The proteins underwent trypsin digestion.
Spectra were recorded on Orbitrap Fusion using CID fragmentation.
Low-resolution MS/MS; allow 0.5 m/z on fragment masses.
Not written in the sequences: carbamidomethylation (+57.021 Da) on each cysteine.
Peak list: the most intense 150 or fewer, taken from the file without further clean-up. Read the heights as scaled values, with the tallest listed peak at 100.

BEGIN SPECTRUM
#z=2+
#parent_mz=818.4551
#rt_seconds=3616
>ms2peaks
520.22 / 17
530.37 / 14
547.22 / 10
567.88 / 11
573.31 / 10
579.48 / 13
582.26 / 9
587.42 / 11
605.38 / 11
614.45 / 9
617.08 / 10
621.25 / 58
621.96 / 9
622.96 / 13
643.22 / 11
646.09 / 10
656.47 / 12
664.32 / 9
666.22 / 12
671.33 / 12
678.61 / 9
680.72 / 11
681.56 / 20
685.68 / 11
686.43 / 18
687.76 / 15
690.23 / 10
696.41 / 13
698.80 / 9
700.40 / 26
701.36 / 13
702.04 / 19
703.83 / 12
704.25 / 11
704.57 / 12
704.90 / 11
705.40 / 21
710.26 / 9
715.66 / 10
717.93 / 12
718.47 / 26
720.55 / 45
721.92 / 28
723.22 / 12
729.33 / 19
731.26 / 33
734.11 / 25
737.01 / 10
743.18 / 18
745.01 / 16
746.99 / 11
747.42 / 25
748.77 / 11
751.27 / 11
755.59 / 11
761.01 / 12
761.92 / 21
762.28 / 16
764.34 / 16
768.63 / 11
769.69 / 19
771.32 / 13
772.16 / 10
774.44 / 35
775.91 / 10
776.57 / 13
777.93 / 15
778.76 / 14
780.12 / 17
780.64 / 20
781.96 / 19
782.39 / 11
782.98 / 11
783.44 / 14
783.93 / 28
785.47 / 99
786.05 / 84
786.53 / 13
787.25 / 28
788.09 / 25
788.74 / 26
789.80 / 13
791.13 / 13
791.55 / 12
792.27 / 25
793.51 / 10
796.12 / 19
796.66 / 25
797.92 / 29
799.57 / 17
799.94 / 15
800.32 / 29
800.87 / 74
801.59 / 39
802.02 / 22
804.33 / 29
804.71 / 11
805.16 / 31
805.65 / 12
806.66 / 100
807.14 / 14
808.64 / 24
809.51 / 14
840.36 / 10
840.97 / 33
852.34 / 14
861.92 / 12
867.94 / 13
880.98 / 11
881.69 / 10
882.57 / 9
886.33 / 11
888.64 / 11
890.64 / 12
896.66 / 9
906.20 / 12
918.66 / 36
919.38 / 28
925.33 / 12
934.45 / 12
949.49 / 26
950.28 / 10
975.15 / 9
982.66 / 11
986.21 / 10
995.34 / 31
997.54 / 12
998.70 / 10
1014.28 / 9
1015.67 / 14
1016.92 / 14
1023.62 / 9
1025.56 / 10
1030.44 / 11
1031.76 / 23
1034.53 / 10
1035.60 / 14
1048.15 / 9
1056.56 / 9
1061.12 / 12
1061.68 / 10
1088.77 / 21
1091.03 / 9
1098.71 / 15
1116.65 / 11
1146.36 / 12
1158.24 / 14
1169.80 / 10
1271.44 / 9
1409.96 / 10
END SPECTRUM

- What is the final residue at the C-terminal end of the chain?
  The residue is arginine (R).

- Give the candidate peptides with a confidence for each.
  LLAGSYLVVVTESER (99%)

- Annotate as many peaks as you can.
  520.22	y4
587.42	b6-H2O
605.38	b6
621.25	y5
718.47	b7
720.55	y6
799.57	b8-H2O
918.66	y8
1015.67	b10
1031.76	y9
1116.65	b11
1409.96	y13

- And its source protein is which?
  Phosphoinositide phosphatase SAC7 (SAC7, Q9C5G5), residues 74 to 88 (not unique: other genes encoding it, 1).

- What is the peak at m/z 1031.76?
  The signal at m/z 1031.76 corresponds to y9, namely the last 9 residues (LVVVTESER), charge 1+.

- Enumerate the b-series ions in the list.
  b6, b7, b10 and b11.

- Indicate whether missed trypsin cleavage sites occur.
  Count: 0.